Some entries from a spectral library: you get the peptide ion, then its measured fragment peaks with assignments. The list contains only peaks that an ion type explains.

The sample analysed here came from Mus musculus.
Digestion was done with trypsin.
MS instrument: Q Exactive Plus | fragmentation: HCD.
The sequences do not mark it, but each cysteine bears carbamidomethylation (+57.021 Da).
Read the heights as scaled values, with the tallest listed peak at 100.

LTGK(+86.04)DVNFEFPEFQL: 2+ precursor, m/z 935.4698
1) 101.071, 9 imm(Q)
2) 120.081, 100 imm(F)
3) 132.102, 8 y1
4) 187.144, 17 a2
5) 197.129, 15 b2-H2O
6) 215.139, 7 b2
7) 242.151, 43 y2-H2O
8) 243.134, 34 y2-NH3
9) 260.161, 14 y2
10) 272.164, 12 b3
11) 373.208, 10 int. TGK(+86.04)
12) 374.173, 37 int. EFP
13) 387.189, 18 int. GK(+86.04)D
14) 390.202, 13 y3-NH3
15) 407.232, 10 y3
16) 424.189, 5 int. FEF
17) 486.290, 5 b4
18) 488.236, 18 int. TGK(+86.04)D
19) 502.230, 26 int. PEFQ
20) 503.218, 5 int. EFPE
21) 583.302, 6 b5-H2O
22) 601.321, 17 b5
23) 633.331, 26 y5
24) 672.396, 6 a6
25) 682.381, 5 b6-H2O
26) 700.385, 9 b6
27) 780.394, 6 y6
28) 814.433, 5 b7
29) 961.488, 5 b8
30) 1090.555, 7 b9
Match confidence: 0.90

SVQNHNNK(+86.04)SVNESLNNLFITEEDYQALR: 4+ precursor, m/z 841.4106
1) 101.071, 15 imm(Q)
2) 120.081, 66 imm(F)
3) 136.075, 27 imm(Y)
4) 159.113, 30 a2
5) 175.120, 43 y1
6) 187.109, 14 b2
7) 213.086, 9 int. TE-H2O
8) 231.097, 10 int. TE
9) 244.093, 16 int. NE
10) 288.201, 10 y2
11) 342.180, 9 int. VQN
12) 566.268, 10 b5
13) 650.363, 35 y5
14) 719.333, 17 b12^2+
15) 765.390, 29 y6
16) 794.359, 10 b7
17) 810.394, 10 b14-H2O^2+
18) 876.430, 14 b15^2+
19) 894.440, 49 y7
20) 924.925, 16 b16-NH3^2+
21) 933.445, 12 b16^2+
22) 1008.489, 17 b8
23) 1023.485, 36 y8
24) 1077.507, 16 b9-H2O
25) 1095.521, 13 b9
26) 1096.516, 14 b9 13C
27) 1124.525, 100 y9
28) 1177.571, 16 b10-NH3
29) 1194.576, 15 b10
30) 1237.608, 42 y10
31) 1384.676, 23 y11
32) 1385.688, 24 y11 13C
33) 1637.797, 10 b14
Match confidence: 0.90

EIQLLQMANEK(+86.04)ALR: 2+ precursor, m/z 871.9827
1) 101.071, 41 imm(Q)
2) 102.055, 4 a1
3) 175.120, 25 y1
4) 199.181, 7 int. LL-CO
5) 214.155, 14 int. IQ-CO
6) 215.140, 34 a2
7) 225.124, 27 b2-H2O
8) 227.176, 6 int. LL
9) 242.150, 38 int. IQ
10) 243.133, 20 b2
11) 288.204, 7 y2
12) 353.183, 72 b3-H2O
13) 355.236, 15 int. IQL
14) 359.240, 13 y3
15) 371.194, 68 b3
16) 466.265, 17 b4-H2O
17) 484.280, 23 b4
18) 564.798, 5 y9-H2O^2+
19) 573.371, 17 y4
20) 685.385, 4 y5-NH3
21) 702.417, 8 y5
22) 799.428, 6 y6-NH3
23) 816.459, 26 y6
24) 887.495, 54 y7
25) 1018.538, 62 y8
26) 1128.592, 15 y9-H2O
27) 1129.564, 28 y9-NH3
28) 1146.598, 100 y9
29) 1259.680, 60 y10
30) 1372.771, 30 y11
Match confidence: 0.90